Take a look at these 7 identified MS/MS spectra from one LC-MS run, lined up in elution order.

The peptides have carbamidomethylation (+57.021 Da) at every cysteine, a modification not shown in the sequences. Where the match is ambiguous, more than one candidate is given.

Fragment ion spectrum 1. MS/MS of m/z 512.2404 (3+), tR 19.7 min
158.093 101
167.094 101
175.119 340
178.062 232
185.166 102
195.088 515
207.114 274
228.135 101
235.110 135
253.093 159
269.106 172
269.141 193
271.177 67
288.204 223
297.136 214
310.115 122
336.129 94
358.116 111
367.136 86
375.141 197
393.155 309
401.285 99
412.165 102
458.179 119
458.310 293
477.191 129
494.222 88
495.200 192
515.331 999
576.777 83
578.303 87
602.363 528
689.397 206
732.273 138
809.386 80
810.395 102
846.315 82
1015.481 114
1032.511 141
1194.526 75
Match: YAMHNDNSSGGLIR
Confidence in the match: very high, 99%
Next best: none close
Explained peaks:
158.093 101 y1-NH3+
167.094 101 none
175.119 340 y1+
178.062 232 none
185.166 102 none
195.088 515 none
207.114 274 a2+
228.135 101 internal GGL
235.110 135 b2+
253.093 159 none
269.106 172 internal MH
269.141 193 none
271.177 67 y2-NH3+
288.204 223 y2+
297.136 214 none
310.115 122 none
336.129 94 none
358.116 111 none
367.136 86 internal HND
375.141 197 none
393.155 309 none
401.285 99 y3+
412.165 102 none
458.179 119 b8-H2O++
458.310 293 y4+
477.191 129 none
494.222 88 none
495.200 192 none
515.331 999 y5+
576.777 83 y11-NH3++
578.303 87 none
602.363 528 y6+
689.397 206 y7+
732.273 138 b6+
809.386 80 none
810.395 102 none
846.315 82 b7+
1015.481 114 y10-NH3+
1032.511 141 y10+
1194.526 75 none

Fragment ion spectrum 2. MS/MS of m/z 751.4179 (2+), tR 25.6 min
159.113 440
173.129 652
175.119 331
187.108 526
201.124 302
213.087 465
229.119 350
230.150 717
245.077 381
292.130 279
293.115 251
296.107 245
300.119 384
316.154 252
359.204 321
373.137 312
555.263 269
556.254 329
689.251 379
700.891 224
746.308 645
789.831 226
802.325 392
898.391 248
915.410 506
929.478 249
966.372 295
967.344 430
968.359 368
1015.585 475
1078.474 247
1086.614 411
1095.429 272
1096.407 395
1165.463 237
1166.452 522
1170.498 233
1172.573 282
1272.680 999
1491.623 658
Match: TKGEAGTGNIIEAIK
Confidence in the match: high, 90%
Next best: none close
Explained peaks:
159.113 440 none
173.129 652 none
175.119 331 none
187.108 526 none
201.124 302 none
213.087 465 none
229.119 350 none
230.150 717 b2+
245.077 381 none
292.130 279 none
293.115 251 none
296.107 245 none
300.119 384 none
316.154 252 none
359.204 321 none
373.137 312 none
555.263 269 none
556.254 329 none
689.251 379 none
700.891 224 y14++
746.308 645 none
789.831 226 none
802.325 392 none
898.391 248 none
915.410 506 none
929.478 249 b10+
966.372 295 none
967.344 430 none
968.359 368 none
1015.585 475 y10+
1078.474 247 none
1086.614 411 y11+
1095.429 272 none
1096.407 395 none
1165.463 237 none
1166.452 522 none
1170.498 233 none
1172.573 282 none
1272.680 999 y13+
1491.623 658 none

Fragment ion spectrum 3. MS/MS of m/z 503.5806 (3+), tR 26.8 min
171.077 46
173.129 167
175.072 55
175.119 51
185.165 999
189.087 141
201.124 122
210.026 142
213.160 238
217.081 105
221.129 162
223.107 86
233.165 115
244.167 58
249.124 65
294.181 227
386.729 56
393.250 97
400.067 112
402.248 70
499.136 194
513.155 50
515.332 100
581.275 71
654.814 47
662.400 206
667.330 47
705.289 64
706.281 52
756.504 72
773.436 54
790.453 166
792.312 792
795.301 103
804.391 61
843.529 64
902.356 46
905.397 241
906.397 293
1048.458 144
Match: VTFIDEHEDYIK
Confidence in the match: high, 90%
Next best: none close
Explained peaks:
171.077 46 none
173.129 167 a2+
175.072 55 none
175.119 51 none
185.165 999 none
189.087 141 none
201.124 122 b2+
210.026 142 none
213.160 238 none
217.081 105 none
221.129 162 none
223.107 86 none
233.165 115 none
244.167 58 none
249.124 65 none
294.181 227 none
386.729 56 none
393.250 97 none
400.067 112 none
402.248 70 none
499.136 194 none
513.155 50 none
515.332 100 none
581.275 71 y9++
654.814 47 y10++
662.400 206 none
667.330 47 y5+
705.289 64 none
706.281 52 none
756.504 72 none
773.436 54 none
790.453 166 none
792.312 792 none
795.301 103 none
804.391 61 y6+
843.529 64 none
902.356 46 none
905.397 241 none
906.397 293 none
1048.458 144 y8+

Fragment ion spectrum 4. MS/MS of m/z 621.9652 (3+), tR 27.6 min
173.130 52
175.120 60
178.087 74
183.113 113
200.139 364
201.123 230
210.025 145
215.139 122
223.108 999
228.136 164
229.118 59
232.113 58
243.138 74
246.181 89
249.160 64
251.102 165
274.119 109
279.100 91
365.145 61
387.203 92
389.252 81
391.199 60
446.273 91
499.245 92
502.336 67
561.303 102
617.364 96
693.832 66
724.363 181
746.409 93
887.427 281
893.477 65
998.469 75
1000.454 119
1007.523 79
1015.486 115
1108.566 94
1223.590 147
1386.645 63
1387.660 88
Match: SYNLYDTNFEDINKK
Confidence in the match: very high, 99%
Next best: none close
Explained peaks:
173.130 52 none
175.120 60 none
178.087 74 none
183.113 113 none
200.139 364 none
201.123 230 none
210.025 145 none
215.139 122 none
223.108 999 a2+
228.136 164 none
229.118 59 none
232.113 58 none
243.138 74 none
246.181 89 none
249.160 64 none
251.102 165 b2+
274.119 109 none
279.100 91 none
365.145 61 b3+
387.203 92 none
389.252 81 y3+
391.199 60 internal YNL
446.273 91 none
499.245 92 none
502.336 67 y4+
561.303 102 none
617.364 96 y5+
693.832 66 y11++
724.363 181 none
746.409 93 y6+
887.427 281 none
893.477 65 y7+
998.469 75 none
1000.454 119 none
1007.523 79 y8+
1015.486 115 none
1108.566 94 y9+
1223.590 147 y10+
1386.645 63 y11+
1387.660 88 y11+ M+1

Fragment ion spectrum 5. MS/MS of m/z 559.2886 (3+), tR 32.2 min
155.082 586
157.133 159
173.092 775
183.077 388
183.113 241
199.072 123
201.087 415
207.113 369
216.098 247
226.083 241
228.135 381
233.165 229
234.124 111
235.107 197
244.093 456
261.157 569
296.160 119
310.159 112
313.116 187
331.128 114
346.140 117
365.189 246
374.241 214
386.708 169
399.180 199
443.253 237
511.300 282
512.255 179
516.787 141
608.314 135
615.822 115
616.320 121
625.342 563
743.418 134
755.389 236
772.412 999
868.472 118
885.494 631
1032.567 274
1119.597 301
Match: EALNESFLFNHLNK
Confidence in the match: very high, 99%
Next best: none close
Explained peaks:
155.082 586 none
157.133 159 none
173.092 775 a2+
183.077 388 b2-H2O+
183.113 241 none
199.072 123 none
201.087 415 b2+
207.113 369 internal SF-CO
216.098 247 internal NE-CO
226.083 241 internal NE-H2O
228.135 381 internal LN
233.165 229 none
234.124 111 none
235.107 197 internal SF
244.093 456 internal NE
261.157 569 y2+
296.160 119 b3-H2O+
310.159 112 none
313.116 187 internal NES-H2O
331.128 114 internal NES
346.140 117 none
365.189 246 none
374.241 214 y3+
386.708 169 y6++
399.180 199 internal FNH
443.253 237 y7++
511.300 282 y4+
512.255 179 none
516.787 141 y8++
608.314 135 y5-NH3+
615.822 115 y10-H2O++
616.320 121 y10-H2O++ M+1
625.342 563 y5+
743.418 134 none
755.389 236 y6-NH3+
772.412 999 y6+
868.472 118 y7-NH3+
885.494 631 y7+
1032.567 274 y8+
1119.597 301 y9+

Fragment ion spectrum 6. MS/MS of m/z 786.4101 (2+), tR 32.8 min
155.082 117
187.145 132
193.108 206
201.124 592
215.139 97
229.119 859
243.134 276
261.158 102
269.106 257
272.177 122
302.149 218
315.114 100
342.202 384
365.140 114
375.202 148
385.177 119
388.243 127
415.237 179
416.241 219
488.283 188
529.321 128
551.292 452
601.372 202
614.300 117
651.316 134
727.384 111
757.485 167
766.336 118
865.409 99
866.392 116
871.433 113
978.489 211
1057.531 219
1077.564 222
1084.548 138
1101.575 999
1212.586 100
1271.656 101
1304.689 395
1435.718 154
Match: DLLEPGCSVLLNNK
Confidence in the match: very high, 99%
Next best: none close
Explained peaks:
155.082 117 internal PG
187.145 132 none
193.108 206 none
201.124 592 a2+
215.139 97 internal LE-CO
229.119 859 b2+
243.134 276 internal LE
261.158 102 y2+
269.106 257 none
272.177 122 none
302.149 218 none
315.114 100 internal PGC
342.202 384 b3+
365.140 114 none
375.202 148 y3+
385.177 119 none
388.243 127 none
415.237 179 none
416.241 219 none
488.283 188 y4+
529.321 128 none
551.292 452 y10++
601.372 202 y5+
614.300 117 internal PGCSVL
651.316 134 none
727.384 111 none
757.485 167 none
766.336 118 none
865.409 99 none
866.392 116 none
871.433 113 none
978.489 211 none
1057.531 219 none
1077.564 222 none
1084.548 138 b10+
1101.575 999 y10+
1212.586 100 y11-H2O+
1271.656 101 none
1304.689 395 none
1435.718 154 none

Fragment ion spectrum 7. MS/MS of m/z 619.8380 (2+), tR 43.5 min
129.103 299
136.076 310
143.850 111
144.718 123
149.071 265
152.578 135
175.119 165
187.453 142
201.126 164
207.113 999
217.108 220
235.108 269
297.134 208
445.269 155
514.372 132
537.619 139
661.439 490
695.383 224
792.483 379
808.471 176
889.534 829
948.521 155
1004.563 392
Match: SFDPMFIIIR
Confidence in the match: very high, 99%
Next best: none close
Explained peaks:
129.103 299 none
136.076 310 none
143.850 111 none
144.718 123 none
149.071 265 none
152.578 135 none
175.119 165 y1+
187.453 142 none
201.126 164 none
207.113 999 a2+
217.108 220 none
235.108 269 b2+
297.134 208 none
445.269 155 y7++
514.372 132 y4+
537.619 139 none
661.439 490 y5+
695.383 224 none
792.483 379 y6+
808.471 176 none
889.534 829 y7+
948.521 155 none
1004.563 392 y8+

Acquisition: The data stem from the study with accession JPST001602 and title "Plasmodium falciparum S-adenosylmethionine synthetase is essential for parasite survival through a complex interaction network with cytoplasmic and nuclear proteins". Conditions of this sample: organism: Plasmodium falciparum; strain: NF54; extract: streptavidin pull-down of biotinylated proteins; method: nanoLC-MS/MS Orbitrap Exploris 480 DDA positive mode. Digestion protease: trypsin. Spectra were acquired by HCD fragmentation.